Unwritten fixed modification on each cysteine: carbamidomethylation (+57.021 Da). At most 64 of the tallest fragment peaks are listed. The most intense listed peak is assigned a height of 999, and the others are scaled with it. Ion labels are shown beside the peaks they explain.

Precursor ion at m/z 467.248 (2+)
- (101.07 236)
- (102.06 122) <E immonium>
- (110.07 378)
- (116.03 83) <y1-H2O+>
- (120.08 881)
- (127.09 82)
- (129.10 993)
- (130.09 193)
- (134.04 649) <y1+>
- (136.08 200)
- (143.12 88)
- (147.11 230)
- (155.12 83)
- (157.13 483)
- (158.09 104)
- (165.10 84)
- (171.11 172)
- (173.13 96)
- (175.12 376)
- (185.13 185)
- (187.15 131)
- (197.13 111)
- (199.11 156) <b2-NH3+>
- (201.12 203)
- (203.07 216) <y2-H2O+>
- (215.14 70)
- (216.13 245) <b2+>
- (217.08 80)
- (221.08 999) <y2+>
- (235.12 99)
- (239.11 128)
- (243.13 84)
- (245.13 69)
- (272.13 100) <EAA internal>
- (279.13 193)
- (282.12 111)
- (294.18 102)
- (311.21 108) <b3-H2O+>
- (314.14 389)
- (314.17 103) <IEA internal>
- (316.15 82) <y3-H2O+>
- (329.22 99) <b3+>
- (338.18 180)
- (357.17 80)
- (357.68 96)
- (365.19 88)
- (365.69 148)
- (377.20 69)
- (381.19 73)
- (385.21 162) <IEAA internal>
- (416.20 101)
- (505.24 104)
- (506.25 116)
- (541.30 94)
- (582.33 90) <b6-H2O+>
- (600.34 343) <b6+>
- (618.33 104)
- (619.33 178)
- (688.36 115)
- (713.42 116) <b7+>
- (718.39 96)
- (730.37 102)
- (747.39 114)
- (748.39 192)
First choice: SKIEAALSD
Certainty: near certain
Mods: none; Explained intensity: 30%; Backbone bonds with an ion: 5 of 8; Observed mass: 932.481 Da; Peptide ends: one end was not made by the enzyme; Stretches of unproven order: S1-K2, E4-A6

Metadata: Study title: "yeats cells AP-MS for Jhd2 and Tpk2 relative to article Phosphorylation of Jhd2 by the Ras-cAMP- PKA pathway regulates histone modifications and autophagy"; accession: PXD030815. Organism: Saccharomyces cerevisiae. Experimental condition: material: affinity-purified protein complexes from cell lysate; medium: YPD rich medium; time: grown to OD600 1.0; extract: anti-FLAG or IgG bead affinity purification, on-bead trypsin digest. Proteolysis: trypsin. These are HCD spectra acquired on Q Exactive HF.